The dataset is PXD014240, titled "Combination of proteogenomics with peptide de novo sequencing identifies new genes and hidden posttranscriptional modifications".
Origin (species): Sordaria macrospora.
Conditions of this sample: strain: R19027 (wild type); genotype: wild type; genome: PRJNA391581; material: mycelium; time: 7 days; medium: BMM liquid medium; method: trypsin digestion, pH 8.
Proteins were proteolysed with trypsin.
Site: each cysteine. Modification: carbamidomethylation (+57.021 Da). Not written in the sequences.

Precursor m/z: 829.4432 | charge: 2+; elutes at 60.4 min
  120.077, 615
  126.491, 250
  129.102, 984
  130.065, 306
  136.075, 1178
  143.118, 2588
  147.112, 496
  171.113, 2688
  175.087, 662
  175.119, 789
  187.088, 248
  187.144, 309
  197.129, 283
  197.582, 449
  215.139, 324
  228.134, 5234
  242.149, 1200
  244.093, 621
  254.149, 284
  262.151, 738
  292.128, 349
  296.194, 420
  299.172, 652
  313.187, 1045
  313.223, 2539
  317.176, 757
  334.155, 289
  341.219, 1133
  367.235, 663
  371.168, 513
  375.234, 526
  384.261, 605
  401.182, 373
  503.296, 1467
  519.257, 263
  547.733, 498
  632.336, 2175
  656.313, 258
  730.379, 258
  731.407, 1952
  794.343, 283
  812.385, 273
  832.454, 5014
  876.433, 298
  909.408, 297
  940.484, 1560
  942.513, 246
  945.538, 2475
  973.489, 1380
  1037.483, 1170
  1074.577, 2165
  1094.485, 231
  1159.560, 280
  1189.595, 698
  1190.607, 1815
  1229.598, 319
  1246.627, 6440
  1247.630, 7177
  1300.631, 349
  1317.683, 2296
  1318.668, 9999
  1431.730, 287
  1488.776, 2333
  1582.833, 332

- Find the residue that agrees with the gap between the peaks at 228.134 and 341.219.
  The gap equals 113.085 and corresponds to leucine or isoleucine (L/I), which has a residue mass of 113.084.

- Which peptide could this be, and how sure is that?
  AVGLAGDELTVEQLSR (99%)

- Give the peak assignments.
    143.118 a2
  171.113 b2
  175.119 y1
  187.144 internal LT-CO
  197.129 internal LT-H2O
  215.139 internal LT
  228.134 b3
  242.149 internal QL
  244.093 internal AGD
  262.151 y2
  299.172 internal GLAG
  313.223 a4
  341.219 b4
  375.234 y3
  503.296 y4
  632.336 y5
  731.407 y6
  832.454 y7
  945.538 y8
  1074.577 y9
  1189.595 y10
  1229.598 y11-NH3
  1246.627 y11
  1247.630 y11 isotope
  1300.631 y12-NH3

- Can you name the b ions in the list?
  b2, b3 and b4.

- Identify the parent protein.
  NmrA-like domain-containing protein (SMACR_07756, A0A8S8ZQV8), residues 241 to 256.

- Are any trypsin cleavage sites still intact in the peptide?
  The peptide contains none.